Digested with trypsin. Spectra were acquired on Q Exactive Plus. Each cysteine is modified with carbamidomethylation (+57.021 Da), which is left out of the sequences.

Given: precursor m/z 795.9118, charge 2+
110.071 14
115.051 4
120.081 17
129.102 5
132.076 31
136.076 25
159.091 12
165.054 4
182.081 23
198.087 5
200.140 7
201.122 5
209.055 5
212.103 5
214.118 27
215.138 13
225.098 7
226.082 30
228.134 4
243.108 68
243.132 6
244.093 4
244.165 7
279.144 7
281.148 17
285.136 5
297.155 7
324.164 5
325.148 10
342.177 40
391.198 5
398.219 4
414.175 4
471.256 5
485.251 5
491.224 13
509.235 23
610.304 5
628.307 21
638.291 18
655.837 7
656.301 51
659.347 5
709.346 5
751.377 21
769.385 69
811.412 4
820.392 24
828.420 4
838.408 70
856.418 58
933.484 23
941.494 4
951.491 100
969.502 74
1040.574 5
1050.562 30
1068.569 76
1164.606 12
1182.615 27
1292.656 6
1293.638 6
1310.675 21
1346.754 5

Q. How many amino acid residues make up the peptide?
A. 13 residues long.

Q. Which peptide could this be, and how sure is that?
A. ELEHFLSLVNQVY (firm, 99%)

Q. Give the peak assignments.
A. 182.081: y1, 281.148: y2, 243.132: b2, 509.235: b4, 656.301: b5, 769.385: b6, 856.418: b7, 969.502: b8, 485.251: b8++, 1068.569: b9, 1182.615: b10, 1310.675: b11, 655.837: b11++, 391.198: y3-H2O, 491.224: b4-H2O, 638.291: b5-H2O, 751.377: b6-H2O, 838.408: b7-H2O, 951.491: b8-H2O, 1050.562: b9-H2O, 1164.606: b10-H2O, 1292.656: b11-H2O, 1293.638: b11-NH3, 215.138: a2, 628.307: a5, 828.420: a7, 1040.574: a9, 200.140: internal QV-CO, 201.122: internal LS, 214.118: internal VN, 228.134: internal QV, 243.108: internal NQ, 285.136: internal HF, 342.177: internal VNQ, 398.219: internal HFL, 414.175: internal EHF, 110.071: immonium H, 120.081: immonium F, 136.076: immonium Y

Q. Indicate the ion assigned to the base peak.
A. Assignment for m/z 951.491: b8-H2O, i.e. the first 8 residues (ELEHFLSL), charge 1+ after loss of water.

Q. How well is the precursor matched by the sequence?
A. Computed m/z 795.9118, giving +0.1 ppm error.

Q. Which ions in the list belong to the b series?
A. b2, b4, b5, b6, b7, b8, b9, b10 and b11.

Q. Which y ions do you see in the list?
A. y1 and y2.